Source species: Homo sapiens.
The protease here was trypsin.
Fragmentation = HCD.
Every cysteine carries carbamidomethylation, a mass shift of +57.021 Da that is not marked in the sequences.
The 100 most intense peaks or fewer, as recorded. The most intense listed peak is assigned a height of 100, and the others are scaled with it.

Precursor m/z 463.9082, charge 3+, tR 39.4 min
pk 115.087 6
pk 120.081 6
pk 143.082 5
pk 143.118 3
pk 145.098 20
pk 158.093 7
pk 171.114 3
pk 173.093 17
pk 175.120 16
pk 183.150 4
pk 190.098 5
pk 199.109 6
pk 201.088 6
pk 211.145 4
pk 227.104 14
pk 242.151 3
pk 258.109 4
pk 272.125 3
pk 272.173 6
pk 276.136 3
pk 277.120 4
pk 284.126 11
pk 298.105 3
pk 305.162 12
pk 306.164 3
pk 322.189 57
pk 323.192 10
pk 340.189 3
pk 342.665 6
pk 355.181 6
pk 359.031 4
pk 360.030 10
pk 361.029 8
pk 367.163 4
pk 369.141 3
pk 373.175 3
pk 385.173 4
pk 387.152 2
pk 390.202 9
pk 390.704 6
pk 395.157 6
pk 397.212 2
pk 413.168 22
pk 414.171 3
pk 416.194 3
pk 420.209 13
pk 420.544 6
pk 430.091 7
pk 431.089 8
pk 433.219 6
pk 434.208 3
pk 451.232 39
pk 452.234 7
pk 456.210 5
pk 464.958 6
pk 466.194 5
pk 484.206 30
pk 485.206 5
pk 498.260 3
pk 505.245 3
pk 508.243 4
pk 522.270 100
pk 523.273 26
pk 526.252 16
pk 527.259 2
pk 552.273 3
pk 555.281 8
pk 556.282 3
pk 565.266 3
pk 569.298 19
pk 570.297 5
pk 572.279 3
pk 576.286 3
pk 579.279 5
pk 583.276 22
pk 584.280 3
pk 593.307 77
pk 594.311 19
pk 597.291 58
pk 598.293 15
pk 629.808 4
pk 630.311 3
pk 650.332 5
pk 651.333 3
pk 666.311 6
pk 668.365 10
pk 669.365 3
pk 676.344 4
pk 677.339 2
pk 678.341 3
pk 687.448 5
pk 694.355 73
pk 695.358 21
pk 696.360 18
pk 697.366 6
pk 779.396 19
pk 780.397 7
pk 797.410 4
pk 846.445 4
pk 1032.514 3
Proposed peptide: IPEGEAVTAAEFR (99%)
Modifications: none
Calculated mass: 1388.6936 Da
Precursor mass error: +6.6 ppm
Share of listed intensity explained: 80%
Bond coverage: 11 of 12
Source protein: Bone morphogenetic protein 7 (BMP7, P18075)
Residues whose order the peaks leave open: I1-P2
Interpreted peaks: 175.12 y1 | 322.19 y2 | 451.23 y3 | 522.27 y4 | 593.31 y5 | 694.36 y6 | 211.15 b2 | 340.19 b3 | 397.21 b4 | 526.25 b5 | 597.29 b6 | 797.41 b8 | 158.09 y1-NH3 | 305.16 y2-NH3 | 433.22 y3-H2O | 434.21 y3-NH3 | 505.25 y4-NH3 | 576.29 y5-NH3 | 676.34 y6-H2O | 846.45 y8-H2O | 1032.51 y10-H2O | 629.81 y12-H2O^2+ | 508.24 b5-H2O | 579.28 b6-H2O | 779.40 b8-H2O | 183.15 a2 | 498.26 a5 | 569.30 a6 | 695.36 p^2+ | 115.09 internal AA-CO | 143.08 internal AA | 143.12 internal AV-CO | 145.10 internal TA-CO | 171.11 internal AV | 173.09 internal TA | 199.11 internal PE-CO | 201.09 internal EA | 227.10 internal PE | 258.11 internal GEA | 272.13 internal AAE | 277.12 internal EF | 284.13 internal PEG | 373.18 internal TAAE | 387.15 internal EGEA | 413.17 internal PEGE | 484.21 internal PEGEA | 583.28 internal PEGEAV | 120.08 imm(F) | 306.16 y2-NH3 iso1 | 323.19 y2 iso1 | 414.17 internal PEGE iso1 | 452.23 y3 iso1 | 485.21 internal PEGEA iso1 | 523.27 y4 iso1 | 527.26 b5 iso1 | 570.30 a6 iso1 | 584.28 internal PEGEAV iso1 | 594.31 y5 iso1 | 598.29 b6 iso1 | 630.31 y12-H2O^2+ iso1 | 780.40 b8-H2O iso1